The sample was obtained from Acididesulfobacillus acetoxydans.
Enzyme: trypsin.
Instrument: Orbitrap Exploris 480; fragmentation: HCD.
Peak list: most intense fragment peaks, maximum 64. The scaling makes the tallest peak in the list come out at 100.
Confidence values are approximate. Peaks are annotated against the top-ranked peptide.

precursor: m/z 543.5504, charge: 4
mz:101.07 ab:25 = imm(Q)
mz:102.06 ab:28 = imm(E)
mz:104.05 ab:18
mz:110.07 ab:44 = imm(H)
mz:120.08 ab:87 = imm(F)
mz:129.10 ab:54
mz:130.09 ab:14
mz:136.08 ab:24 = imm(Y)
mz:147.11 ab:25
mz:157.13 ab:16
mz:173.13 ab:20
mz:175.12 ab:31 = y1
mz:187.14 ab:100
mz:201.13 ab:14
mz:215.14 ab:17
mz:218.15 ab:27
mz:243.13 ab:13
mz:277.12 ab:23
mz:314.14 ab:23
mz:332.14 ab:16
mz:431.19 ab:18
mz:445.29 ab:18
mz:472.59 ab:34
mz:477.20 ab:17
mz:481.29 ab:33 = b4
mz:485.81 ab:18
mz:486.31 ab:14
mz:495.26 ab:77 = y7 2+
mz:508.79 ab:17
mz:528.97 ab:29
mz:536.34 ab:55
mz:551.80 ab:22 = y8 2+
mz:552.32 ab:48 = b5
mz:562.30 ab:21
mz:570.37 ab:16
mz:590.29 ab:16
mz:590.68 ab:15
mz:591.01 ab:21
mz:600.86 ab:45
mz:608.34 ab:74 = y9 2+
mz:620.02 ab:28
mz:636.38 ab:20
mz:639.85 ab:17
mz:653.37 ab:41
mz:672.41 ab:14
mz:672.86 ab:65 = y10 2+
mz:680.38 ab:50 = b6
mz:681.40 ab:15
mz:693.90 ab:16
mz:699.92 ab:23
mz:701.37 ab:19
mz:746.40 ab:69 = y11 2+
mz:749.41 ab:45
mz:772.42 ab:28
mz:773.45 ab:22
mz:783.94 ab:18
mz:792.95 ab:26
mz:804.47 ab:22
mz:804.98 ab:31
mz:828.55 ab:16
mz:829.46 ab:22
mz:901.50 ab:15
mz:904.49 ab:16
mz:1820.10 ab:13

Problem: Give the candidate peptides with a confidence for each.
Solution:
- NRPLAQFELLPNYRFHR (very high, 99%)